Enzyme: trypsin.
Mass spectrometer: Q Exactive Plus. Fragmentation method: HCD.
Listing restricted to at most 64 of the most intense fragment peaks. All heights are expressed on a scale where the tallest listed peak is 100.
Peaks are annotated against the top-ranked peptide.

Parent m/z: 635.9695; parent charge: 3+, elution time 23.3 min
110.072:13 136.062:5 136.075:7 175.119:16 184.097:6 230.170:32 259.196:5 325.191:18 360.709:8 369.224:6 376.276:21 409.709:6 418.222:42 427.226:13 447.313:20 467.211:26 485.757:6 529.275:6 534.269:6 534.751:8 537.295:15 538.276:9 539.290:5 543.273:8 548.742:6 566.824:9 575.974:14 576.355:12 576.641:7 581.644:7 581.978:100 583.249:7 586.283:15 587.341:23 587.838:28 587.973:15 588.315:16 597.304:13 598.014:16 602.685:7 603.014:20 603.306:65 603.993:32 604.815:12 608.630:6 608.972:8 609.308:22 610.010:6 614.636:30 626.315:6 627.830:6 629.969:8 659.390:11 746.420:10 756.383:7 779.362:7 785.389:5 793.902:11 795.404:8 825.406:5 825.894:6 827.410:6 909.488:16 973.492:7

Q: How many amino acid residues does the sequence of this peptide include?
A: 12 residues in total.

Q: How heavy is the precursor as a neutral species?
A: From (m/z − 1.00728) × 3 we get 1904.887 Da.

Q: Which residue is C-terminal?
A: That is lysine (K).

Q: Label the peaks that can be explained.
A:
376.276,y1 +K(tmt)
447.313,y2 +A
576.355,y3 +E
973.492,y6 +YSM(ox)
467.211,b6++
548.742,b7++ +Y
659.390,y4-CH4SO
746.420,y5-CH4SO
909.488,y6-CH4SO
325.191,b4-H3PO4++
360.709,b5-H3PO4++
418.222,b6-H3PO4++
543.273,b8-H3PO4++
583.249,b8-H2O++
603.306,precursor-H3PO4+++
614.636,precursor-CH4SO+++
629.969,precursor-H2O+++
110.072,imm(H)
136.075,imm(Y)
230.170,tag ion

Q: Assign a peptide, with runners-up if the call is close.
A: (tmt)-HRGS(ph)ADYSM(ox)EAK(tmt)
Confidence: 99%

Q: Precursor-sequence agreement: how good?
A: +0.5 ppm, based on a calculated m/z of 635.9692.